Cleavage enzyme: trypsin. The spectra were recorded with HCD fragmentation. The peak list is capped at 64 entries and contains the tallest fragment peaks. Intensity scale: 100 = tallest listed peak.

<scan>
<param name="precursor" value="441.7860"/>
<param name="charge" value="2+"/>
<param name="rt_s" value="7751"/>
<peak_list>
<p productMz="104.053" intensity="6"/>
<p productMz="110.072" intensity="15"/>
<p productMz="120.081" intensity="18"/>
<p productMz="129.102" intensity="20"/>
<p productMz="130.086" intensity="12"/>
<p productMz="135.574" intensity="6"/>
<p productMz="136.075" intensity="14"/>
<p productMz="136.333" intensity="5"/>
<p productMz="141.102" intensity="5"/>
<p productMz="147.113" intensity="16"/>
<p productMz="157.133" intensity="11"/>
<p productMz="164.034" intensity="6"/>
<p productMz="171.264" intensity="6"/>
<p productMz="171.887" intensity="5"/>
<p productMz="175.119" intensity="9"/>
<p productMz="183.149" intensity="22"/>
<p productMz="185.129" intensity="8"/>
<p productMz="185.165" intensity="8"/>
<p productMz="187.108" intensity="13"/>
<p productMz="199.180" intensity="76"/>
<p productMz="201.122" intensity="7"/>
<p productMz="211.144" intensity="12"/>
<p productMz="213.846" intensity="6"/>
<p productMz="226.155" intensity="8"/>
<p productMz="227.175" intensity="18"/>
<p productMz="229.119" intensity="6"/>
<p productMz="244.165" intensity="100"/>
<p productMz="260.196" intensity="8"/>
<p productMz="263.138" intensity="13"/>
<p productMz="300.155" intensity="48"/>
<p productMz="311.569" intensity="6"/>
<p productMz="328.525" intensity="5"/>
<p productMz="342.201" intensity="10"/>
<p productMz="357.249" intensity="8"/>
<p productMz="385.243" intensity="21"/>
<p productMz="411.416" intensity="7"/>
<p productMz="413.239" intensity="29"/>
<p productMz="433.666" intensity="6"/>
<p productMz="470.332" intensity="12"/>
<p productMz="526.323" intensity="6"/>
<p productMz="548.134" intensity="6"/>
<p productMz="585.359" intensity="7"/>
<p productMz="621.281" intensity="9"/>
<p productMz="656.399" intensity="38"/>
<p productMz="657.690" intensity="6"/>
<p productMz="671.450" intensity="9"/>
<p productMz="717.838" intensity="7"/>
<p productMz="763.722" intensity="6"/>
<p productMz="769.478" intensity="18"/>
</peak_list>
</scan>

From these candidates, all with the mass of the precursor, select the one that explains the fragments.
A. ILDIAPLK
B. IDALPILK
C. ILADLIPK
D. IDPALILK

C, peptide ILADLIPK.

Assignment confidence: confident
Assignments:
147.113 → y1
244.165 → y2
357.249 → y3
470.332 → y4
585.359 → y5
656.399 → y6
769.478 → y7
385.243 → y7 2+
227.175 → b2
413.239 → b4
526.323 → b5
129.102 → y1-H2O
130.086 → y1-NH3
226.155 → y2-H2O
199.180 → a2
157.133 → int LA-CO
183.149 → int IP-CO
185.129 → int LA
201.122 → int DL-CO
211.144 → int IP
229.119 → int DL
300.155 → int LAD
342.201 → int DLI